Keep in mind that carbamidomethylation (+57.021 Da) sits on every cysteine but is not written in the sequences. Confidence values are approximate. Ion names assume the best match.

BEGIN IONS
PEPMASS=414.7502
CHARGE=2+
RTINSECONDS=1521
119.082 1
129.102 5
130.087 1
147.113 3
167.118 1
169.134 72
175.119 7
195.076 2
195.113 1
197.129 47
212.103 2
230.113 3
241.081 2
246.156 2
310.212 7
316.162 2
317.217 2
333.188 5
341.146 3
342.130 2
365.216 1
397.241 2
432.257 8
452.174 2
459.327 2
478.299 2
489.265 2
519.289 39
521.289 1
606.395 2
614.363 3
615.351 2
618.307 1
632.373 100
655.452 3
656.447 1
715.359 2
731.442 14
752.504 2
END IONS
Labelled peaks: y1 175.119 | y2 246.156 | y3 333.188 | y4 432.257 | y5 519.289 | y6 632.373 | y7 731.442 | b2 197.129 | b3 310.212 | b4 397.241 | y3-NH3 316.162 | y6-H2O 614.363 | y6-NH3 615.351 | b5-H2O 478.299 | a2 169.134
Proposed sequence: PVLSVSAR (firm)
PTMs: none; Formula: C36H65N11O11; Calculated mass: 827.4865 Da; Matched intensity: 87%; Bond coverage: 7 of 7; Protein match: Cyclin-dependent kinase 2-interacting protein (CINP, Q9BW66); Residues: 14-21; Protein's organism: Homo sapiens

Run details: The sample derives from Homo sapiens. Proteins were digested with trypsin. Fragmentation type: HCD.